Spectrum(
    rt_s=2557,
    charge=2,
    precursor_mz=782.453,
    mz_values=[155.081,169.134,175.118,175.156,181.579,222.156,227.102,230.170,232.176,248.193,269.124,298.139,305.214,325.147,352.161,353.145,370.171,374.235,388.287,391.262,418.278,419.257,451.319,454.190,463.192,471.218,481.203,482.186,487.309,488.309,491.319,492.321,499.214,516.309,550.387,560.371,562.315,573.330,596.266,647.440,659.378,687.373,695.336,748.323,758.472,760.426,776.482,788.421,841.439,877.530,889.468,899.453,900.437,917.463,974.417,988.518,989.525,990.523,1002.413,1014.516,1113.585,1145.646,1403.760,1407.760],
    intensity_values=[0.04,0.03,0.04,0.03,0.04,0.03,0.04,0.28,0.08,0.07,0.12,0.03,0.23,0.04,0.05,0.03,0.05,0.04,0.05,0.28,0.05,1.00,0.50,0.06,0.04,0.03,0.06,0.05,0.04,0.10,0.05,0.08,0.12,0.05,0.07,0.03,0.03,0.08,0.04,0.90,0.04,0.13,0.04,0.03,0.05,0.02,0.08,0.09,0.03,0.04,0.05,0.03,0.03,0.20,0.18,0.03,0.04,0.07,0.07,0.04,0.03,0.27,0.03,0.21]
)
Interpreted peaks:
internal PG	155.081
internal EP	227.102
internal PGN	269.124
whole tag	305.214
internal PGNT	370.171
a1	391.262
b1	419.257
y1	451.319
internal PGNTE	499.214
b2	516.309
y2	550.387
b3	573.330
internal PGNTEP	596.266
y3	647.440
a4	659.378
b4	687.373
y4-H2O	758.472
a5	760.426
y4	776.482
b5	788.421
y5	877.530
a6	889.468
b6-H2O	899.453
b6-NH3	900.437
b6	917.463
b7	1014.516
b8	1113.585
y8	1145.646
Plausible peptides:
1) (tmtpro)-NPGNTEPVK(tmtpro) - confident
Elemental formula: C56[13C]14H116N14[15N]4O21
Theoretical neutral mass: 1562.8914 Da
Matched intensity: 68%
Backbone bonds with an ion: 8 of 8
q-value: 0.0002
Source protein: Pre-rRNA-processing protein TSR1 homolog (Tsr1, Q5SWD9)
Position in protein: 600-608
Residues whose order the peaks leave open: none

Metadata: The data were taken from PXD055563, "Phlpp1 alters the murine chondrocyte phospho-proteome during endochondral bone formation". Sampled organism(s): Mus musculus. Sample details: material: chondrocytes; extract: total protein (unenriched); fraction: 01. Protease used: trypsin. MS used: Orbitrap Fusion Lumos.